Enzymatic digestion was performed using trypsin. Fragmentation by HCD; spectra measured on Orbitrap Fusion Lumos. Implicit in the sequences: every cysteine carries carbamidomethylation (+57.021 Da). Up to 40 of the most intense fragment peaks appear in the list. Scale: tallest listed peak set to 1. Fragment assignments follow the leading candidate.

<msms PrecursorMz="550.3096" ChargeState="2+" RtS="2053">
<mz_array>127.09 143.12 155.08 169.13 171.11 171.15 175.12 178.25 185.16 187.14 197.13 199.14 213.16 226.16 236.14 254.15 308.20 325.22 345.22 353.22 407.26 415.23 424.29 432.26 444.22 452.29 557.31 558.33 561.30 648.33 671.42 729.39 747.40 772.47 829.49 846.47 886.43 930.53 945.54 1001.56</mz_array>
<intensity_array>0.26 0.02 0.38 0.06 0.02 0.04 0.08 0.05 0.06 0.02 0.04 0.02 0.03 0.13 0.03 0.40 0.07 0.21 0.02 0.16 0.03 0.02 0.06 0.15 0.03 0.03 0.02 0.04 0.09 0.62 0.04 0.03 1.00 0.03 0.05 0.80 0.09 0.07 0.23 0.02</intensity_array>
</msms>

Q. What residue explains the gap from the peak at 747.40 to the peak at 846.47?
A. That is a gap of 99.07, so it matches valine (V) (residue mass 99.07).

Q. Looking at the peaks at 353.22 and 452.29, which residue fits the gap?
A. The step is 99.07; valine (V) has residue mass 99.07 and matches it.

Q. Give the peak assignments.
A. 127.09 a2, 155.08 b2, 169.13 int. PV-CO, 171.15 int. VV-CO, 175.12 y1, 197.13 int. PV, 199.14 int. VV, 226.16 a3, 236.14 b3-H2O, 254.15 b3, 325.22 a4, 345.22 y3, 353.22 b4, 415.23 y4-NH3, 424.29 a5, 432.26 y4, 452.29 b5, 561.30 y5, 648.33 y6, 729.39 y7-H2O, 747.40 y7, 846.47 y8, 945.54 y9

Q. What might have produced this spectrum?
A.
1) GPVVVSESGIR - 99%
Probably co-isolated: VATGTLNAVVR, charge 2, m/z 550.82; its peaks: 171.11 b2, 558.33 y5, 671.42 y6, 772.47 y7, 829.49 y8, 930.53 y9